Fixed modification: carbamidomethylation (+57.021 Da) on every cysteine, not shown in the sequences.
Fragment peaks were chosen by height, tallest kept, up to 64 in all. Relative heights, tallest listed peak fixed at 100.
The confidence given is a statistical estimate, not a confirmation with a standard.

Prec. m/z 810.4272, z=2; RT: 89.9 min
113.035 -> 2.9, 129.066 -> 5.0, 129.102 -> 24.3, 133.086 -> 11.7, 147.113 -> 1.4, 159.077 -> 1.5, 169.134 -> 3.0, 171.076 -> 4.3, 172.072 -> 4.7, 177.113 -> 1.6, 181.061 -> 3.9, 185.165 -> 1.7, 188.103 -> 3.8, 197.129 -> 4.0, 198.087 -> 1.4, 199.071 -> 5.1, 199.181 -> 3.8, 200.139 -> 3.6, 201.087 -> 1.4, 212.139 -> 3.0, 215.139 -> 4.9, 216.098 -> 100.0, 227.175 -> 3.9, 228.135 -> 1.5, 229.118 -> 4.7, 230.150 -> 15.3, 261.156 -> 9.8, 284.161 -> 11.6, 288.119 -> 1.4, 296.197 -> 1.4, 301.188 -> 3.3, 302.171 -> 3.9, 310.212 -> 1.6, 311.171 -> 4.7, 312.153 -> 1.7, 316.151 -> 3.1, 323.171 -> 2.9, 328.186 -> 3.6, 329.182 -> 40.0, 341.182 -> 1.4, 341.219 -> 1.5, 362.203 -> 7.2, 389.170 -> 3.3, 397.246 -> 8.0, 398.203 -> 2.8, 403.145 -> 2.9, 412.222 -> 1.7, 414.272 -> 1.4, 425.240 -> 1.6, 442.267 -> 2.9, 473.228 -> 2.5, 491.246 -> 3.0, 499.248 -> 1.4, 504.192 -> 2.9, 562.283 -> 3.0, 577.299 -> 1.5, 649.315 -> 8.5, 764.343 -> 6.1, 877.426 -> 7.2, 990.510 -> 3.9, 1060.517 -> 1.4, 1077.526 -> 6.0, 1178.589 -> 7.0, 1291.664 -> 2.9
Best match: TNLLTSILDSAETKN
Conf.: very high, 99%
Alternative assignments: none close
Modifications: none
Monoisotopic mass: 1618.8414 Da
Precursor error: -0.9 ppm
Intensity explained: 75%
Bond coverage: 11 of 14
Organism: Homo sapiens
Measured neutral mass: 1618.840 Da
Order not shown by the fragments: T1-N2, T5-S6, K14-N15
Interpreted peaks:
113.035 -> 2.9 ?, 129.066 -> 5.0 ?, 129.102 -> 24.3 ?, 133.086 -> 11.7 ?, 147.113 -> 1.4 ?, 159.077 -> 1.5 int(SA), 169.134 -> 3.0 ?, 171.076 -> 4.3 ?, 172.072 -> 4.7 ?, 177.113 -> 1.6 ?, 181.061 -> 3.9 ?, 185.165 -> 1.7 ?, 188.103 -> 3.8 a2, 197.129 -> 4.0 int(LT-H2O), 198.087 -> 1.4 b2-H2O, 199.071 -> 5.1 b2-NH3, 199.181 -> 3.8 int(LL-CO), 200.139 -> 3.6 int(NL-CO), 201.087 -> 1.4 int(AE), 212.139 -> 3.0 int(TK-H2O), 215.139 -> 4.9 int(LT), 216.098 -> 100.0 b2, 227.175 -> 3.9 int(LL), 228.135 -> 1.5 int(NL), 229.118 -> 4.7 int(LD), 230.150 -> 15.3 int(TK), 261.156 -> 9.8 y2, 284.161 -> 11.6 int(LTS-H2O), 288.119 -> 1.4 int(SAE), 296.197 -> 1.4 ?, 301.188 -> 3.3 a3, 302.171 -> 3.9 int(LTS), 310.212 -> 1.6 ?, 311.171 -> 4.7 b3-H2O, 312.153 -> 1.7 b3-NH3, 316.151 -> 3.1 int(LDS), 323.171 -> 2.9 ?, 328.186 -> 3.6 ?, 329.182 -> 40.0 b3, 341.182 -> 1.4 ?, 341.219 -> 1.5 int(NLL), 362.203 -> 7.2 y3, 389.170 -> 3.3 int(SAET), 397.246 -> 8.0 ?, 398.203 -> 2.8 ?, 403.145 -> 2.9 int(DSAE), 412.222 -> 1.7 ?, 414.272 -> 1.4 a4, 425.240 -> 1.6 b4-NH3, 442.267 -> 2.9 b4, 473.228 -> 2.5 ?, 491.246 -> 3.0 y4, 499.248 -> 1.4 ?, 504.192 -> 2.9 ?, 562.283 -> 3.0 y5, 577.299 -> 1.5 ?, 649.315 -> 8.5 y6, 764.343 -> 6.1 y7, 877.426 -> 7.2 y8, 990.510 -> 3.9 y9, 1060.517 -> 1.4 y10-NH3, 1077.526 -> 6.0 ?, 1178.589 -> 7.0 y11, 1291.664 -> 2.9 y12

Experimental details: The biological material was derived from Homo sapiens. Sample details: material: primary macrophages; treatment: influenza A virus infection (H3N2 Udorn); time: 6 h; extract: phosphopeptide enrichment (iron affinity); method: Q Exactive positive DDA top10 HCD, 110 min gradient. Fragmentation was done with HCD.